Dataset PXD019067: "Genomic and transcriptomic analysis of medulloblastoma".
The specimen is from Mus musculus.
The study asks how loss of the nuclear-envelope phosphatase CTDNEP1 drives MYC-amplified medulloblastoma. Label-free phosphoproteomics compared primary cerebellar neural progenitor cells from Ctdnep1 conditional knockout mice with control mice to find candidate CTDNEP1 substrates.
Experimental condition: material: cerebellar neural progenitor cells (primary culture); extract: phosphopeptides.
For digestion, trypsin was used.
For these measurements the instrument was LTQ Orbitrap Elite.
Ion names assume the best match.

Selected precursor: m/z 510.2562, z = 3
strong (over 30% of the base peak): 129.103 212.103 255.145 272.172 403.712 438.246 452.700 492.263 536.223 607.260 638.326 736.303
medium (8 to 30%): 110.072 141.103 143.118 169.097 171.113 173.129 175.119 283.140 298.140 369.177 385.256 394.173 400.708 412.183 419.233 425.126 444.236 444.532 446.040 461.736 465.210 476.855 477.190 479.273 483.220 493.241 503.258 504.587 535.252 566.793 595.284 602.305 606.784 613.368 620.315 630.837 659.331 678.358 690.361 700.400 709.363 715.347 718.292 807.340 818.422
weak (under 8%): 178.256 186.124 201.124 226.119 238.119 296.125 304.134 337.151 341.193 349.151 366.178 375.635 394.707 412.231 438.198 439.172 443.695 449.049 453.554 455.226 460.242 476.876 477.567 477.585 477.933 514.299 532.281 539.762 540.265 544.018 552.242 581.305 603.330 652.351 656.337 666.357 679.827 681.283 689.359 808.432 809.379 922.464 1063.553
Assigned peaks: {"175.12": "y_1 +R", "385.26": "y_3 +PI", "514.30": "y_4 +E", "613.37": "y_5 +V", "700.40": "y_6 +S", "419.23": "y_7++ +H", "1063.55": "y_9 +PE", "532.28": "y_9++", "679.83": "y_11++ +KS(+79.97)", "453.55": "y_11+++", "715.35": "y_12++ +A", "171.11": "b_2 +VA", "566.79": "y_10-H3PO4++", "607.26": "y_10-NH3++", "630.84": "y_11-H3PO4++", "666.36": "y_12-H3PO4++", "141.10": "b_3-H2O++", "818.42": "b_8-H3PO4", "143.12": "a_2", "110.07": "immonium H"}
Match: VAKS(+79.97)PEHSVEPIR (prob. 0.80); VAKS(+79.97)PEHSVEIPR (prob. 0.20)
The order of two neighbouring residues is in doubt.